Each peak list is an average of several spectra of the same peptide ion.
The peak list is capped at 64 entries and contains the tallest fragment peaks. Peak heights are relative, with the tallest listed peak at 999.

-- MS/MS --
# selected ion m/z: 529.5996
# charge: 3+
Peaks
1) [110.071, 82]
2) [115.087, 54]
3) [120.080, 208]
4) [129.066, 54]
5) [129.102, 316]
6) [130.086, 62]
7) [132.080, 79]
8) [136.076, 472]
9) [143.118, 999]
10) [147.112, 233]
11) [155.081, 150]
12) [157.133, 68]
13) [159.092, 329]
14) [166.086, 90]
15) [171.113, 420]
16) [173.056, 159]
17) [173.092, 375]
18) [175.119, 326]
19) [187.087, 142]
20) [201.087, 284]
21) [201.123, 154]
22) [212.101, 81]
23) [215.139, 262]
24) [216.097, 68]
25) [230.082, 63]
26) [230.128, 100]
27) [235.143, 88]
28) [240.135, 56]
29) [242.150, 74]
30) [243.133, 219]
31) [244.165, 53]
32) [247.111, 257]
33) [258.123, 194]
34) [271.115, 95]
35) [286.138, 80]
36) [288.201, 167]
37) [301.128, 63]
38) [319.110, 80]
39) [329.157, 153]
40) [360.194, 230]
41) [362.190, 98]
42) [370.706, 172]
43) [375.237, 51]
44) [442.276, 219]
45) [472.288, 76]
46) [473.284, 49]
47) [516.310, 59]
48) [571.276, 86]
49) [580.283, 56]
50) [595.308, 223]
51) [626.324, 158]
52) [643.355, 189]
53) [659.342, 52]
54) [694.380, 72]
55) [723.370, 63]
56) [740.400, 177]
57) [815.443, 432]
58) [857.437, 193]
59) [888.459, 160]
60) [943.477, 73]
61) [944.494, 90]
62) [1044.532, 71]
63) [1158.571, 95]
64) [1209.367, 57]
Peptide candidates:
* VM(+15.99)ILDSGDPNGPLSR (confidence 99%)
Chemical formula: C66H111N19O24S
Theoretical neutral mass: 1585.7770 Da
Protein: LPS-assembly lipoprotein LptE (lptE, P0ADC1)
Annotated peaks: y1 at 175.119, y3 at 375.237, y4 at 472.288, y6 at 643.355, y7 at 740.400, y7++ at 370.706, b2 at 247.111, b3 at 360.194, b4 at 473.284, y6-NH3 at 626.324, y7-NH3 at 723.370, y7-NH3++ at 362.190

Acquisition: Sample source (organism): Escherichia coli. Precursors were fragmented using HCD.